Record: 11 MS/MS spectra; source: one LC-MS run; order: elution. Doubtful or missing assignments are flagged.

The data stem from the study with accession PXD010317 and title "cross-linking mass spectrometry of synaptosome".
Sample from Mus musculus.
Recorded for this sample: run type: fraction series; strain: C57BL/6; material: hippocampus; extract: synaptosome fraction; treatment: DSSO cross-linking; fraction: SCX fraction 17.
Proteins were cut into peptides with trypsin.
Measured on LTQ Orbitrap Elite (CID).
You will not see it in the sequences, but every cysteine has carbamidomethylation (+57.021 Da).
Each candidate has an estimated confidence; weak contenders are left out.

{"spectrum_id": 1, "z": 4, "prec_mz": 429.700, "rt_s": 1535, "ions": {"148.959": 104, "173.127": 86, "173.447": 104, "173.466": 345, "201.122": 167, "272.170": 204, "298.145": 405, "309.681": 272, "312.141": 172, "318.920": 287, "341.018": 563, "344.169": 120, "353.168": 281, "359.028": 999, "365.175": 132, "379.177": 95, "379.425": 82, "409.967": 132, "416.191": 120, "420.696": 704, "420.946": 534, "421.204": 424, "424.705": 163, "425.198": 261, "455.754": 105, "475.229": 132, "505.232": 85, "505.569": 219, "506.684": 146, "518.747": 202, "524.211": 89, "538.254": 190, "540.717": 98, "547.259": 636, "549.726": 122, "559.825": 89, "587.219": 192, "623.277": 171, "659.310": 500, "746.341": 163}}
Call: SPHSDVGSTDDDRTVK 90%
Ions assigned: 547.259: y10^2, 309.681: y5^2, 425.198: p-H2O^4, 518.747: y9^2, 538.254: y10-H2O^2, 312.141: b6^2, 623.277: b6, 424.705: y7^2, 475.229: y8^2, 365.175: y10^3, 549.726: b11^2, 416.191: y7-NH3^2, 540.717: b11-H2O^2, 524.211: b5

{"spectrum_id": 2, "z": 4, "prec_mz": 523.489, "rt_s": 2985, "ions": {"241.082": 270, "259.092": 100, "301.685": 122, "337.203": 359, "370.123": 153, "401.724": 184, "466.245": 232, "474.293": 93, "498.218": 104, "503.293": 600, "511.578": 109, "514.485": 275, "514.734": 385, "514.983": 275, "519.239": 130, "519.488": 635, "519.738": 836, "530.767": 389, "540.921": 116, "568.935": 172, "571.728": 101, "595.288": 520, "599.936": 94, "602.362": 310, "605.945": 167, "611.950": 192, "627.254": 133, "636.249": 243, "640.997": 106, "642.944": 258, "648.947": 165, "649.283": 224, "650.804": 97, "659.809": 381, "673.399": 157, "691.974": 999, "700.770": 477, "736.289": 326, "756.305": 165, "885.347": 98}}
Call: QEEKEEEEEEEAVAREK 99%
Ions assigned: 503.293: y4, 595.288: y10^2, 700.770: b11-H2O^2, 530.767: y9^2, 659.809: y11^2, 337.203: y6^2, 736.289: b12-H2O^2, 602.362: y5, 241.082: b2-NH3, 636.249: b10-H2O^2, 466.245: y8^2, 649.283: b16^3 13C, 611.950: y15^3, 401.724: y7^2, 568.935: y14^3, 648.947: b16^3, 756.305: b6-NH3, 673.399: y6, 370.123: b3-NH3, 301.685: y5^2, 498.218: b4-NH3, 571.728: b9-H2O^2, 259.092: int EE, 885.347: b7-NH3, 650.804: y11-H2O^2

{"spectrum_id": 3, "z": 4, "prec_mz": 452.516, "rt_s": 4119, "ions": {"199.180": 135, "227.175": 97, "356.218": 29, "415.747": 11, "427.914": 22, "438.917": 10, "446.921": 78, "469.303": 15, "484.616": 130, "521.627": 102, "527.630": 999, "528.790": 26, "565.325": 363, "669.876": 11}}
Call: LLELGPKPEVAQQTRK 90%
Ions assigned: 527.630: y14^3, 565.325: y15^3, 199.180: a2, 484.616: y13^3, 227.175: b2, 446.921: y12^3, 356.218: b3, 528.790: y9^2, 427.914: y11^3, 469.303: b4, 669.876: y12^2, 415.747: y7^2

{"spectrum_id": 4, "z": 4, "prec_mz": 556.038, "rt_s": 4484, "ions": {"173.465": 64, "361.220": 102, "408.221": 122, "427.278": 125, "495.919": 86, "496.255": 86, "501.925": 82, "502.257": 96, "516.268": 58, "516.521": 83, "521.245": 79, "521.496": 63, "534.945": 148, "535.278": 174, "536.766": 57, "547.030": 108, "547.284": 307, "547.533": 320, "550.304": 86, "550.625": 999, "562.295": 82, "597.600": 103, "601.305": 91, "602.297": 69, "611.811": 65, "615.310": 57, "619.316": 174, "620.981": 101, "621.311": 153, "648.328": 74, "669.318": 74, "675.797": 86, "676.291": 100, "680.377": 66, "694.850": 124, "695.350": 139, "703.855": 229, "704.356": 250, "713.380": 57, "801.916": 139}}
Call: SIEDLHRGSNLPSPVGNSVSR 90%
Ions assigned: 704.356: b13^2 13C, 703.855: b13^2, 535.278: b15^3 13C, 619.316: y6, 621.311: b18^3 13C, 534.945: b15^3, 695.350: b13-NH3^2, 801.916: b15^2, 694.850: b13-H2O^2, 408.221: y8^2, 361.220: y3, 620.981: b18^3, 502.257: b14^3 13C, 601.305: y6-H2O, 501.925: b14^3, 562.295: y5, 602.297: y6-NH3, 611.811: b11^2

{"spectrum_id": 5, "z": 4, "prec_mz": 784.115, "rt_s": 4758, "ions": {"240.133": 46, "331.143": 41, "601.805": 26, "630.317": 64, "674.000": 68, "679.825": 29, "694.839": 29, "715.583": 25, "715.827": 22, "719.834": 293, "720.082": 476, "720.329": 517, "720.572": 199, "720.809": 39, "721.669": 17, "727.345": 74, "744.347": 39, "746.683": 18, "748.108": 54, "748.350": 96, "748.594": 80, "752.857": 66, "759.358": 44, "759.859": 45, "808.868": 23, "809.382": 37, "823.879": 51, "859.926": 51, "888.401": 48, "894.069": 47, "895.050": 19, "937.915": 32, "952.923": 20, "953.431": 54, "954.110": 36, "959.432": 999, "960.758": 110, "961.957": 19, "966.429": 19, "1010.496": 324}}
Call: GSIPVPKYEEEEEEEEGGISTQQCRPR 90%
Ions assigned: 959.432: y24^3, 720.329: y24^4 13C2, 720.082: y24^4 13C, 719.834: y24^4, 630.317: y11^2, 823.879: y14^2, 888.401: y15^2, 894.069: y22^3, 240.133: b3-H2O, 759.859: y13^2 13C, 759.358: y13^2, 744.347: b13^2, 937.915: b16^2, 694.839: y12^2, 679.825: b12^2, 601.805: y10^2, 808.868: b14^2, 952.923: y16^2, 966.429: b17^2

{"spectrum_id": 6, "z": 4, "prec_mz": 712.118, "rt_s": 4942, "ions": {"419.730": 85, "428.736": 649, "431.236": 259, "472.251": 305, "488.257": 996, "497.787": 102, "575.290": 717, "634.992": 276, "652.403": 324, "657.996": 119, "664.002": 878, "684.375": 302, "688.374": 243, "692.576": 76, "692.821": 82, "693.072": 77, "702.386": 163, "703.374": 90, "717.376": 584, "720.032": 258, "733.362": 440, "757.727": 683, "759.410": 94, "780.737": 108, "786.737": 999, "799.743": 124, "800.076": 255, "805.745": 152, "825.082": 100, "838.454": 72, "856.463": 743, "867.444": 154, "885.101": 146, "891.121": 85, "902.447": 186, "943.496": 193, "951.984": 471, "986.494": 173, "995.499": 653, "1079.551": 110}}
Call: (ac)-M(ox)DPSAALHRRPAGGSLGAVSPALSGGQAR 90%
Ions assigned: 786.737: b24^3, 488.257: y5, 664.002: b20^3, 856.463: y9, 575.290: y6, 757.727: b23^3, 995.499: b20^2, 428.736: y9^2, 951.984: b19^2, 472.251: y10^2, 634.992: b19^3, 431.236: y4, 720.032: b22^3, 688.374: y7, 943.496: y10, 902.447: b18^2, 986.494: b20-H2O^2, 867.444: b27^3, 805.745: b25^3, 1079.551: b22^2, 759.410: y8, 891.121: b28^3, 419.730: y9-H2O^2, 838.454: y9-H2O

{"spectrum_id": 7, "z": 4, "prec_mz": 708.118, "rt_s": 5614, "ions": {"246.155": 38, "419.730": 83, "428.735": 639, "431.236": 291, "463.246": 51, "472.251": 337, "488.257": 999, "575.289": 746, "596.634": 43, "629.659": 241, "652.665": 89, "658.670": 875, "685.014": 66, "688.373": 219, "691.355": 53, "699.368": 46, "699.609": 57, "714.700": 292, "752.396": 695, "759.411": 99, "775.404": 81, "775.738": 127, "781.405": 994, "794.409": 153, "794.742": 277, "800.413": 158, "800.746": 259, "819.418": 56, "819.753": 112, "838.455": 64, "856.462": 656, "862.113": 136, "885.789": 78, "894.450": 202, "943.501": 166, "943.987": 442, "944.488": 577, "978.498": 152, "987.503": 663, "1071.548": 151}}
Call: (ac)-MDPSAALHRRPAGGSLGAVSPALSGGQAR 90%
Ions assigned: 488.257: y5, 781.405: b24^3, 658.670: b20^3, 575.289: y6, 752.396: b23^3, 987.503: b20^2, 856.462: y9, 428.735: y9^2, 944.488: b19^2 13C, 943.987: b19^2, 472.251: y10^2, 714.700: b22^3, 431.236: y4, 800.746: b25^3 13C, 629.659: b19^3, 688.373: y7, 894.450: b18^2, 943.501: y10, 800.413: b25^3, 978.498: b20-H2O^2, 1071.548: b22^2, 862.113: b27^3, 819.753: b26^3 13C, 759.411: y8, 419.730: y9-H2O^2, 885.789: b28^3, 838.455: y9-H2O, 819.418: b26^3, 463.246: y10-H2O^2, 596.634: b18^3, 246.155: y2

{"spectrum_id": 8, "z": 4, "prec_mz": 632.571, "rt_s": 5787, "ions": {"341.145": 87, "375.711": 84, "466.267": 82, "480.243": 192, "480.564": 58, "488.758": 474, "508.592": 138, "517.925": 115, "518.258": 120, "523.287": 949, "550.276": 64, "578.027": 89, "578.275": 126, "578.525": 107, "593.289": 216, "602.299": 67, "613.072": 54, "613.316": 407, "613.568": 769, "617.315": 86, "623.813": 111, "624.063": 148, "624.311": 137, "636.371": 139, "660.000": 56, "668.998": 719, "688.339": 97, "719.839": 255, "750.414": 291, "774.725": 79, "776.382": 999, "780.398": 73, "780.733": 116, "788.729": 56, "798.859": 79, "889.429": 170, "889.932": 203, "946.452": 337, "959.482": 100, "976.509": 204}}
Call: TSEVTQHLPRECLPENLGGYVK 90%
Ions assigned: 776.382: b13^2, 523.287: y5, 668.998: b17^3, 488.758: y9^2, 946.452: b16^2, 750.414: y7, 719.839: b12^2, 593.289: b15^3, 976.509: y9, 889.932: b15^2 13C, 480.243: y9-NH3^2, 889.429: b15^2, 636.371: y6, 518.258: b13^3 13C, 780.733: y20^3 13C, 517.925: b13^3, 959.482: y9-NH3, 341.145: int PEN, 375.711: y7^2, 466.267: y4, 780.398: y20^3, 550.276: b14^3

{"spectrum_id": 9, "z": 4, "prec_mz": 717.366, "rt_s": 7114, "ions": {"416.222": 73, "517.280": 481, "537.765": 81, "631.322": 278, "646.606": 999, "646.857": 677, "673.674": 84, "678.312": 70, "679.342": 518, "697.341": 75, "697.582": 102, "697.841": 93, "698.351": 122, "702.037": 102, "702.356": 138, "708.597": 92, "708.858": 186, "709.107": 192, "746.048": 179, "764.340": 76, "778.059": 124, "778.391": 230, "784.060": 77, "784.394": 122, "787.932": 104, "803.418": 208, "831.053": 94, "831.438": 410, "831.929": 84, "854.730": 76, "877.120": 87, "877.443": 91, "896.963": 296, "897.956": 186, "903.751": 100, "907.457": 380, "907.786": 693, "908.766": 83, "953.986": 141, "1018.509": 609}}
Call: none found

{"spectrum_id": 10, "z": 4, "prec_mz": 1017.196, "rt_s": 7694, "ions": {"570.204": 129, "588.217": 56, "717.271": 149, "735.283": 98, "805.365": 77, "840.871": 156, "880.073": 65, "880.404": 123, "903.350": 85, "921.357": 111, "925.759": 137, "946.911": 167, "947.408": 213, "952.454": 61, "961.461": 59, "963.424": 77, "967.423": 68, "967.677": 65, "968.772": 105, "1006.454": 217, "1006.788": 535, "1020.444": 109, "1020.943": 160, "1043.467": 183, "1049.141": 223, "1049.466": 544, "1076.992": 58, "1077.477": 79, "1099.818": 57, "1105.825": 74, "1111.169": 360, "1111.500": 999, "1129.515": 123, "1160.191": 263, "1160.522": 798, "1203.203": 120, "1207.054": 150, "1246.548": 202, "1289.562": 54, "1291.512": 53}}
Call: EAEEEFWQNQHPQPYIFPDSPGGTSFERYECYK 90%
Ions assigned: 1111.500: y27^3 13C, 1160.522: y28^3 13C, 1006.788: y25^3 13C, 1111.169: y27^3, 1160.191: y28^3, 1049.141: y26^3, 1006.454: y25^3, 947.408: y16^2 13C, 946.911: y16^2, 1020.943: y17^2 13C, 840.871: y14^2, 1207.054: y20^2, 717.271: b6-H2O, 925.759: y23^3, 570.204: b5-H2O, 880.404: y22^3 13C, 1203.203: y29^3, 921.357: b7, 1020.444: y17^2, 735.283: b6, 903.350: b7-H2O, 880.073: y22^3, 1076.992: y18^2, 588.217: b5, 1291.512: b10

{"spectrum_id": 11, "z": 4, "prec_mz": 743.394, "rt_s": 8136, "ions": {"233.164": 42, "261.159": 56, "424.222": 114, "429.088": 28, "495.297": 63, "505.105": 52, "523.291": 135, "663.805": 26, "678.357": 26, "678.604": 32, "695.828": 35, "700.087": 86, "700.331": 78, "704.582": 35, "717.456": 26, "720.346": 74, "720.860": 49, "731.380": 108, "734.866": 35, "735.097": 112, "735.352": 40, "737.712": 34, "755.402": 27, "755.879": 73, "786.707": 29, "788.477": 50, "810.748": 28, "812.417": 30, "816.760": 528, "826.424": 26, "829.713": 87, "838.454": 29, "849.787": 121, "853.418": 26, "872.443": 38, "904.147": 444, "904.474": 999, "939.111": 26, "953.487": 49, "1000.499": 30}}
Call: LFYVPQRPYMTLGTLRDQVIYPDGK 60% / another sequence or form 40%
Ions assigned: 904.474: y23^3 13C, 816.760: y21^3, 904.147: y23^3, 523.291: b4, 849.787: y22^3, 424.222: b3, 731.380: y13^2, 495.297: a4, 261.159: b2, 233.164: a2, 678.604: y23^4 13C, 838.454: y15^2, 755.402: b12^2, 678.357: y23^4